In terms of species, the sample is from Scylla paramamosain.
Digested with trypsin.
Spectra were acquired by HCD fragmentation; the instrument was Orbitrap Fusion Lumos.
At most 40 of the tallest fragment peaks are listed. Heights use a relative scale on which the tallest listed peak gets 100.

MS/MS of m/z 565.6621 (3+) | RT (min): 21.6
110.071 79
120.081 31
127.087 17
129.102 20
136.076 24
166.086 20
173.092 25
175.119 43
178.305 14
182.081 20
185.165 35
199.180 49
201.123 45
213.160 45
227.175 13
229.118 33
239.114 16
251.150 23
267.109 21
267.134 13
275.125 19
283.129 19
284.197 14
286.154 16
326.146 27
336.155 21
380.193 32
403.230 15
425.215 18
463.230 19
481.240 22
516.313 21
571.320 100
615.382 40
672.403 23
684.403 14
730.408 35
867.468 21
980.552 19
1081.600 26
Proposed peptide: LILHHTLHDVIVER
Match confidence: high
Modifications: none
Formula: C77H127N23O20
Monoisotopic mass: 1693.9628 Da
Explained intensity: 34%
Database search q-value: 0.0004
Peak identities: 110.071 [imm(H)]; 175.119 [y1]; 199.180 [a2]; 227.175 [b2]; 286.154 [y2-H2O]; 403.230 [y3]; 516.313 [y4]; 615.382 [y5]; 730.408 [y6]; 867.468 [y7]; 980.552 [y8]; 1081.600 [y9]